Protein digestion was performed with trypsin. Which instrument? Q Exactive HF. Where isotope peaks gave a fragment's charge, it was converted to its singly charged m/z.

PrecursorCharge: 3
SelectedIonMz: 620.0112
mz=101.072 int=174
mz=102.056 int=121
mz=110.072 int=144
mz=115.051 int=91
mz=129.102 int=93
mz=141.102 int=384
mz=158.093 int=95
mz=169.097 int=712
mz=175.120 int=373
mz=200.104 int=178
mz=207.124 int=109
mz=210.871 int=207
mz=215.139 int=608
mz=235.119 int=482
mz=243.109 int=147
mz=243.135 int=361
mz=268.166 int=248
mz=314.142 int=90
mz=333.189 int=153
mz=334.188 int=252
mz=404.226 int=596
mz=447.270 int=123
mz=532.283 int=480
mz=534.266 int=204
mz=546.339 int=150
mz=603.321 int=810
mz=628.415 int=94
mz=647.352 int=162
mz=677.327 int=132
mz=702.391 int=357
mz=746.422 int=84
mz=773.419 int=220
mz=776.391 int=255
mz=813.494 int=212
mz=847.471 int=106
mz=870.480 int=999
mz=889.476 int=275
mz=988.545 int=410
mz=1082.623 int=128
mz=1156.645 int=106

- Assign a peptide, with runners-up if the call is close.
  1) LEAEPHVLVPAVAQASAR - 99%

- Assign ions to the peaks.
  175.120 [y1], 333.189 [y3], 404.226 [y4], 532.283 [y5], 603.321 [y6], 702.391 [y7], 773.419 [y8], 870.480 [y9], 1082.623 [y11], 243.135 [b2], 677.327 [b6], 776.391 [b7], 889.476 [b8], 988.545 [b9], 1156.645 [b11], 158.093 [y1-NH3], 215.139 [a2], 141.102 [PA-CO internal], 169.097 [PA internal], 200.104 [AQ internal], 207.124 [PH-CO internal], 235.119 [PH internal], 268.166 [VPA internal], 334.188 [PHV internal], 447.270 [PHVL internal], 546.339 [PHVLV internal], 101.072 [imm. Q], 102.056 [imm. E], 110.072 [imm. H]

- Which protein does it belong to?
  Anti-sigma factor (rseA, Q0K8M6), residues 79 to 96.

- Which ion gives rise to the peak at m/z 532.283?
  m/z 532.283 is y5: the last 5 residues (QASAR), charge 1+.